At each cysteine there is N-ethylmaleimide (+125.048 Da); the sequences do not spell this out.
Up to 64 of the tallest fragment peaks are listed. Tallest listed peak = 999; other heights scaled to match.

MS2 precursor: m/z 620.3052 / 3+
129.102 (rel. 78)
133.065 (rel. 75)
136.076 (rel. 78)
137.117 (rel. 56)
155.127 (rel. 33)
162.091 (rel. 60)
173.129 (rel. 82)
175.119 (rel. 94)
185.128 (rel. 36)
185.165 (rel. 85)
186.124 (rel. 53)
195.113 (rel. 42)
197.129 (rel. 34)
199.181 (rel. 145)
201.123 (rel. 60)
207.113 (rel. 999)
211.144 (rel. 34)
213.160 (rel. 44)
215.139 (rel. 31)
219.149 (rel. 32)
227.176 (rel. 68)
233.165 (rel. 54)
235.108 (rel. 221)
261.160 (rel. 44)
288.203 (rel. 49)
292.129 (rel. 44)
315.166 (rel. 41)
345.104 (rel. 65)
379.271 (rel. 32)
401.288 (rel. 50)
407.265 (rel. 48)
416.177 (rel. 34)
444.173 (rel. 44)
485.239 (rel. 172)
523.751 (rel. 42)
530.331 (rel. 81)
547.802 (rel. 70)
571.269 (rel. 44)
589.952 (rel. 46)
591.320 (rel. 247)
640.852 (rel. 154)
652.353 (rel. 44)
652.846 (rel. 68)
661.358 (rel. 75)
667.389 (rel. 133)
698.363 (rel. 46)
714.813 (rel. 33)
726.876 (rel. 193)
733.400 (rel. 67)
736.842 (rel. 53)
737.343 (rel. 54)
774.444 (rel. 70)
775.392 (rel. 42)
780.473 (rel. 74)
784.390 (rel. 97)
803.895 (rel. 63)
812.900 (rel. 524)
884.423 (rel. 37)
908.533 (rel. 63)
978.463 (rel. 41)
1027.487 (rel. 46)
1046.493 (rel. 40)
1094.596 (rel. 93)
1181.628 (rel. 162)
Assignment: SFGDGDVSGEQLHEILR (99%)
Modified residues: none
Molecular formula: C79H123N23O29
Monoisotopic mass: 1857.8857 Da
Precursor mass error: +4.3 ppm
Intensity explained: 63%
Cleavages seen: 14 of 16
Source protein: Glycerol-3-phosphate dehydrogenase (Gpo1, Q7K569)
Organism: Drosophila melanogaster
Ion assignments:
* 175.119 = y1+ +R
* 288.203 = y2+ +L
* 401.288 = y3+ +I
* 530.331 = y4+ +E
* 667.389 = y5+ +H
* 780.473 = y6+ +L
* 908.533 = y7+ +Q
* 1094.596 = y9+ +GE
* 547.802 = y9++
* 1181.628 = y10+ +S
* 591.320 = y10++
* 640.852 = y11++ +V
* 698.363 = y12++ +D
* 726.876 = y13++ +G
* 784.390 = y14++ +D
* 812.900 = y15++ +G
* 235.108 = b2+ +SF
* 292.129 = b3+ +G
* 803.895 = y15-H2O++
* 207.113 = a2+
* 199.181 = int IL-CO
* 227.176 = int IL
* 345.104 = int GDGD

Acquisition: In terms of species, the sample is from Drosophila melanogaster. Conditions of this sample: strain: S2R+; material: cells; silac mix: Hakai knockdown (heavy) vs lacZ control knockdown (light), forward. The protease used was trypsin. Mass spectrometer: Q Exactive Plus. Fragmentation method: HCD.